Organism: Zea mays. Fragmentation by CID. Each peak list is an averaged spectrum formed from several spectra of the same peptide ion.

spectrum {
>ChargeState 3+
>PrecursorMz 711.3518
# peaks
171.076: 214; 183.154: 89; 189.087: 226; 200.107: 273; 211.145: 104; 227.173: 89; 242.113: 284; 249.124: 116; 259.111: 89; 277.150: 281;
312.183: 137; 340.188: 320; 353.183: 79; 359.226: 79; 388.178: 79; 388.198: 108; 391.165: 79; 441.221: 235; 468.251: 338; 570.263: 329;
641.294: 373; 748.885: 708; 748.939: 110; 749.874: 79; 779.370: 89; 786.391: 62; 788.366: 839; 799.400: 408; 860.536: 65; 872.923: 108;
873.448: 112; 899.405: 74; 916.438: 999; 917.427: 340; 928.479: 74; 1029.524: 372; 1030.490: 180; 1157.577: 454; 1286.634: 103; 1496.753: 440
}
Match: STAQFTPLEQIQFAEERH (prob. 99%)
Modifications: none | Theoretical neutral mass: 2131.0334 Da | Bond coverage: 13 of 17
Annotation:
mz,ion
312.183,y2
441.221,y3
570.263,y4
641.294,y5
788.366,y6
916.438,y7
1029.524,y8
1157.577,y9
1286.634,y10
1496.753,y12
748.885,y12++
799.400,y13++
872.923,y14++
189.087,b2
388.178,b4
899.405,y7-NH3
928.479,y15-NH3++
171.076,b2-H2O
242.113,b3-H2O
183.154,int(PL-CO)
200.107,int(AQ)
211.145,int(PL)
249.124,int(FT)
340.188,int(PLE)
468.251,int(PLEQ)
917.427,y7 isotope